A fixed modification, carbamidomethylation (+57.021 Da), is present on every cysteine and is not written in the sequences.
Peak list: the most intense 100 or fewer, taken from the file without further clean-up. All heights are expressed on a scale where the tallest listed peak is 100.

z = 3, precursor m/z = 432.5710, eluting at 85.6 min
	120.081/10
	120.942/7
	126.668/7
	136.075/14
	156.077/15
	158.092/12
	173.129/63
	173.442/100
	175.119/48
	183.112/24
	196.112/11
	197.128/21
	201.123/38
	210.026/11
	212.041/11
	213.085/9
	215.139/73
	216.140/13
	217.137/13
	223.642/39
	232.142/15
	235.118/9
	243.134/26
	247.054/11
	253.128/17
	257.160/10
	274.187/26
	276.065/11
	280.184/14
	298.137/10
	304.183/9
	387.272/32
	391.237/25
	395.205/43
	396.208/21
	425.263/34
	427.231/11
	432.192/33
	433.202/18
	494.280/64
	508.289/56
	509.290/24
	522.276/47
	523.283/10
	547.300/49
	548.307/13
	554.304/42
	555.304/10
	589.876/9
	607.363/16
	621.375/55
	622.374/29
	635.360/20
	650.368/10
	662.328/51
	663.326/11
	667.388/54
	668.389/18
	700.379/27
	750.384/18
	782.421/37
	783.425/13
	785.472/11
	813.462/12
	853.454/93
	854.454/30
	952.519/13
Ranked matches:
1) LETVADIEHLR	0.99
Modified residues: none | Molecular formula: C56H94N16O19 | Matched intensity: 31% | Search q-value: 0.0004 | Protein match: Dynein axonemal assembly factor 1 (Dnaaf1, Q9D2H9) | Taxon: Mus musculus | Precursor neutral mass: 1294.691 Da | Stretches of unproven order: L1-E2, H9-L10
Marked peaks: 158.092 is y(1)-NH3, 175.119 is y(1), 215.139 is a(2), 216.140 is a(2)+i, 243.134 is b(2), 425.263 is y(3), 427.231 is y(7)^2, 554.304 is y(4), 555.304 is y(4)+i, 650.368 is y(5)-NH3, 667.388 is y(5), 668.389 is y(5)+i, 782.421 is y(6), 783.425 is y(6)+i, 853.454 is y(7), 854.454 is y(7)+i, 952.519 is y(8)

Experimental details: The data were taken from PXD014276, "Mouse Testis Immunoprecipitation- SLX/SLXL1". The specimen is from Mus musculus. Immunoprecipitation of SLX/SLXL1 from mouse testis lysate followed by mass spectrometry. Testes from wild type, Slx knockout, Slxl1 knockout and double knockout males were compared to identify interacting proteins. Sample conditions: material: testis lysate; treatment: SLX/SLXL1 antibody immunoprecipitation. Cleavage enzyme: trypsin. Fragmentation | HCD.